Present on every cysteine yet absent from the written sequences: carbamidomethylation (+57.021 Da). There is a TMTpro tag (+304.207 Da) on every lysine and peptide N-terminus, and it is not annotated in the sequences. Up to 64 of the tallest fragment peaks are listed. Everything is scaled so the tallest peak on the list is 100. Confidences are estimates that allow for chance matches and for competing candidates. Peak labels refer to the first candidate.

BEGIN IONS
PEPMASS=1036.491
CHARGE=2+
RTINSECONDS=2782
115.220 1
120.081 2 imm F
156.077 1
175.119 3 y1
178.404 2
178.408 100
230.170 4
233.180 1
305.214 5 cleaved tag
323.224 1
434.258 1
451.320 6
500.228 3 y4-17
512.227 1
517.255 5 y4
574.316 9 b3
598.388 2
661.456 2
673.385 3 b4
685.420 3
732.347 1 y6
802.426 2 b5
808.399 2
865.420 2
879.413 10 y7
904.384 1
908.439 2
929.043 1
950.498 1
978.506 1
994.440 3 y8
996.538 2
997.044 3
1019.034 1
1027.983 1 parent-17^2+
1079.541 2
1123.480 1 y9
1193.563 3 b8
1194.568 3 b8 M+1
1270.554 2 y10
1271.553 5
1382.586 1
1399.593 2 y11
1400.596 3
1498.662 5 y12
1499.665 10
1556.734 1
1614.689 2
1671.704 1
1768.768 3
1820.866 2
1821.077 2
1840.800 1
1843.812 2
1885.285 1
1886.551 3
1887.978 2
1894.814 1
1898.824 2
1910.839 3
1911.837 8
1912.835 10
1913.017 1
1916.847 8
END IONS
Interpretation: PGDVEFEDFSQPMNR, firm, 99%
Modified residues: only the fixed ones | Molecular formula: C84[13C]7H135N21[15N]2O30S | Theoretical neutral mass: 2070.9641 Da | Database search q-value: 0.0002 | From protein: Cdc42-interacting protein 4 (TRIP10, Q15642) | Stretches of unproven order: P1-D3, S10-Q11, P12-N14

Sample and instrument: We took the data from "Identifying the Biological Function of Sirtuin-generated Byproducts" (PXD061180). The specimen is from Homo sapiens. Experimental condition: strain: HCT116; material: cell lysate; extract: soluble fraction after 48-58 °C heat gradient; multiplexed treatments: water control, O-acetyl-ADP-ribose, ADP-ribose, nicotinamide, NAD, AMP (1 mM each). enzyme=trypsin. Instrument = Orbitrap Fusion Lumos; fragmentation = HCD.